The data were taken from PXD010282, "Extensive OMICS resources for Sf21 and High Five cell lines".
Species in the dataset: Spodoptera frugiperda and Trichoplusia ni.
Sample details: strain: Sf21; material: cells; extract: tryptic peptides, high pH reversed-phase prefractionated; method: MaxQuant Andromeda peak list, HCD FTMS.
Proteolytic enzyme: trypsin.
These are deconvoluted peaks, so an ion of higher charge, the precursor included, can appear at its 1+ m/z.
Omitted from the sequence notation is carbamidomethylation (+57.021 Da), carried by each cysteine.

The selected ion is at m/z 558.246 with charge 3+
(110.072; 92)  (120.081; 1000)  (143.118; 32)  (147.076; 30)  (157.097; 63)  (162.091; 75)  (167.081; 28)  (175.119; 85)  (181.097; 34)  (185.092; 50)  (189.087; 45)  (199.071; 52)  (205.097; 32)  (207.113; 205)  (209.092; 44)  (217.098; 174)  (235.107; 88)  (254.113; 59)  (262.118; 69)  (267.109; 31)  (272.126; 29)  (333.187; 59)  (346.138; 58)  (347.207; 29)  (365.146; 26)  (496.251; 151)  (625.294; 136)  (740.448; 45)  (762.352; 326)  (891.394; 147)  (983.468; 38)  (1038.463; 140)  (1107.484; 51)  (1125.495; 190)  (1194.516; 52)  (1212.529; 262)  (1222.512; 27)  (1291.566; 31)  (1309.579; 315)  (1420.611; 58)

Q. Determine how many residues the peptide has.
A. It has 14 residues.

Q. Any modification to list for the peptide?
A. None to report.

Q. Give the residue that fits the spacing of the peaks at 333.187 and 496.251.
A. A residue mass of 163.063, that of tyrosine (Y), matches the observed gap of 163.064.

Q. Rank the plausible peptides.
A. FSEPSSFEHEYGTR (confidence 99%)

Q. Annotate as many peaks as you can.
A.
imm(F) 120.081
y6 762.352
y11 1309.579
y10 1212.529
a2 207.113
y9 1125.495
b2-18 217.098
y4 496.251
y7 891.394
y8 1038.463
y5 625.294
imm(H) 110.072
b2 235.107
y1 175.119
internal PS-28 157.097
internal PSS-18 254.113
y3 333.187
y12-18 1420.611
b3-18 346.138
y10-18 1194.516
y9-18 1107.484
internal PS 185.092
internal EH 267.109
y11-18 1291.566
internal PSS 272.126
internal PS-18 167.081

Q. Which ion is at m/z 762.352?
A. m/z 762.352 is due to y6, that is, the last 6 residues (HEYGTR), charge 1+.